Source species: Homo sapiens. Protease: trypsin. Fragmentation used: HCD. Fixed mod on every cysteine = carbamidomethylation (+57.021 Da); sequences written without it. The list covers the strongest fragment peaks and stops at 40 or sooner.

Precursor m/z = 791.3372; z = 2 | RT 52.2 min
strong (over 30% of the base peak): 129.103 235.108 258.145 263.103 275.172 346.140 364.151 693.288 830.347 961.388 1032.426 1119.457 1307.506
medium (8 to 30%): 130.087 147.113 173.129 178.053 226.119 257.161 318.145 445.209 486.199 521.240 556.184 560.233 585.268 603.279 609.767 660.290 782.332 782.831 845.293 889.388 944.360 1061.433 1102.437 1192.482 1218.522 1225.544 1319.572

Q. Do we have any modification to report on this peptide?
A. Nope.

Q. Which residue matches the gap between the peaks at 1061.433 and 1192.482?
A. The gap amounts to 131.049; the matching residue is methionine (M) at residue mass 131.040.

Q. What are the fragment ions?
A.
mz,ion
129.103,y1-H2O
130.087,y1-NH3
147.113,y1
235.108,a2
257.161,y2-H2O
258.145,y2-NH3
263.103,b2
275.172,y2
346.140,b3-H2O
364.151,b3
445.209,b4-H2O
521.240,y4
560.233,y10^2
603.279,b6-H2O
609.767,y11^2
660.290,y12^2
693.288,y6
782.332,precursor-H2O^2
782.831,precursor-NH3^2
830.347,y7
889.388,b8
944.360,y8-NH3
961.388,y8
1032.426,y9
1061.433,b10
1102.437,y10-NH3
1119.457,y10
1192.482,b11
1218.522,y11
1307.506,b12
1319.572,y12

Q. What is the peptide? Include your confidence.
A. {"DFTVSAMHGDMDQK": "near certain, 99%"}